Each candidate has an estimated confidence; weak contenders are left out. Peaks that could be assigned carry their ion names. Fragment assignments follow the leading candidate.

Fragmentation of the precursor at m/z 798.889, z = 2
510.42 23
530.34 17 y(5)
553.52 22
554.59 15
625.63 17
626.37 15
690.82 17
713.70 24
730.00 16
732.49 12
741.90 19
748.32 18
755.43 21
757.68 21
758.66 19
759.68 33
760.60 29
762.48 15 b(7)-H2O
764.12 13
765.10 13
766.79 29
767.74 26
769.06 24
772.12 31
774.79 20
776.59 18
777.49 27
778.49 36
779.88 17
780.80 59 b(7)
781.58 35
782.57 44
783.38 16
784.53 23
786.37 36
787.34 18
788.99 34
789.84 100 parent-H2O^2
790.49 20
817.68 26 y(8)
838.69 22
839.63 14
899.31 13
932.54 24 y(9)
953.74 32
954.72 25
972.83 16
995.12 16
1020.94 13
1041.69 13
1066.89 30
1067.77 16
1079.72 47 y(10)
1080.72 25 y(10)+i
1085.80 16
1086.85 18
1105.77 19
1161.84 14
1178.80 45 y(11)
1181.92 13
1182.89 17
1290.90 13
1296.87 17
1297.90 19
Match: YGVVVM[+15.9949]DDATGAVQR
Certainty: fairly confident
Elemental formula: C67H109N19O24S
Share of listed intensity explained: 24%
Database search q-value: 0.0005
Measured neutral mass: 1595.763 Da

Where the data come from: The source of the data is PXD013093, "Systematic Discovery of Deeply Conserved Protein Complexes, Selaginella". Derived from Selaginella moellendorffii. Cleavage enzyme: trypsin. Instrument used: Orbitrap Fusion Lumos. Low-resolution MS/MS; allow 0.5 m/z on fragment masses.